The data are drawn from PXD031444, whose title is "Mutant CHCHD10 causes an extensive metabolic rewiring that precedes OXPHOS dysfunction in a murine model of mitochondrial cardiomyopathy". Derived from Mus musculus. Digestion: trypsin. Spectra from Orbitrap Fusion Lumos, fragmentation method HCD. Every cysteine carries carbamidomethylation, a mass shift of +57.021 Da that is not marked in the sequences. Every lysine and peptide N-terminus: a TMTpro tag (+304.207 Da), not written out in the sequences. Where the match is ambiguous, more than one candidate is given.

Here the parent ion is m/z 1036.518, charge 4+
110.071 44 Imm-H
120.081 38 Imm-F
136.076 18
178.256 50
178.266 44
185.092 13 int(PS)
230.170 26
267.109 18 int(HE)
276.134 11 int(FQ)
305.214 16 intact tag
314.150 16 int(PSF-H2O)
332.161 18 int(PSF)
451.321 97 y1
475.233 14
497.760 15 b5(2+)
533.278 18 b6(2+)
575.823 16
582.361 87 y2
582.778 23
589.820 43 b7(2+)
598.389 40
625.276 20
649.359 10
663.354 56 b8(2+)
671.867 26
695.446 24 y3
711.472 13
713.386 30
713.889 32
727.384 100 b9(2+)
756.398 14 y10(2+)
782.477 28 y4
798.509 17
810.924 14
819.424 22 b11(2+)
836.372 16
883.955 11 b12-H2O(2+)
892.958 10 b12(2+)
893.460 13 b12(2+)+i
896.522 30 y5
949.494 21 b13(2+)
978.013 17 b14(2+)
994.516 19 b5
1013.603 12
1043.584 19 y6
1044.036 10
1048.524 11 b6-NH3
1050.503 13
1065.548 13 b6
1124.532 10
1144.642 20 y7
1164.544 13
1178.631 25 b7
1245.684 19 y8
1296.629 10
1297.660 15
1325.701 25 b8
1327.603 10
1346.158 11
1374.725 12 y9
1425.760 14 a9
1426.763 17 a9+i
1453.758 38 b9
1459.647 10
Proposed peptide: FRCPEALFQPSFLGMESCGIHETTFNSIMK
Confidence in the match: confident
Runners-up: none in contention
PTMs: only the fixed ones; Formula: C172[13C]14H286N42[15N]4O52S4; Explained intensity: 66%; Bonds covered: 19 of 29; Neutral mass: 4142.043 Da; Order not fixed by the main ion series: F1-E5, P10-S11, M15-I20